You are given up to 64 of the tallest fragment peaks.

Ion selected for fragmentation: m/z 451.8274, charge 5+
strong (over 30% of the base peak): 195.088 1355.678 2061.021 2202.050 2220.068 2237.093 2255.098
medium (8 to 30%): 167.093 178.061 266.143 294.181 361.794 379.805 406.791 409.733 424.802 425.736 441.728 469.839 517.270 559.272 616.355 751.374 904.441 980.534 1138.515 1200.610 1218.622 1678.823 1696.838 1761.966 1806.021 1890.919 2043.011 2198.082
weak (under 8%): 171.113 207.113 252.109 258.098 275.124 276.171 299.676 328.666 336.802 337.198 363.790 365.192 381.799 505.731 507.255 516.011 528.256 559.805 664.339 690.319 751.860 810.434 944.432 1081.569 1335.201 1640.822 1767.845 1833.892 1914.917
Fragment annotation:
m/z 167.093: a_2
m/z 195.088: b_2
m/z 252.109: b_3
m/z 276.171: y_2-H2O
m/z 294.181: y_2
m/z 337.198: a_4
m/z 365.192: b_4
m/z 505.731: b_10++
m/z 559.272: b_6
m/z 616.355: y_5
m/z 810.434: y_7
m/z 980.534: y_9
m/z 1138.515: b_11
m/z 1678.823: y_15-H2O
m/z 1696.838: y_15
m/z 1833.892: y_16
m/z 1890.919: y_17
m/z 2043.011: y_19-H2O
m/z 2061.021: y_19
m/z 2198.082: y_20
m/z 2255.098: prec
Proposed sequence: GHGLGHGHEQQHGLGHGHKFK
Conf.: secure
Error: +0.1 ppm
Intensity explained: 42%
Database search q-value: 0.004
Protein: Kininogen-1 (KNG1, P01042)
Species: Homo sapiens
Order not fixed by the main ion series: G7-Q10, G13-L14, G15-H16, G17-K19, F20-K21

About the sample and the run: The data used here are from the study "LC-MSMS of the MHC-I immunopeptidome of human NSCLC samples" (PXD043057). Taxonomy: Homo sapiens. Sample details: material: lung tumor tissue; clinical group: non-small cell lung carcinoma; extract: MHC class I immunoprecipitation (W6/32), eluted peptides. Enzyme: none (no digestion step). Tandem mass spectra were obtained on orbitrap.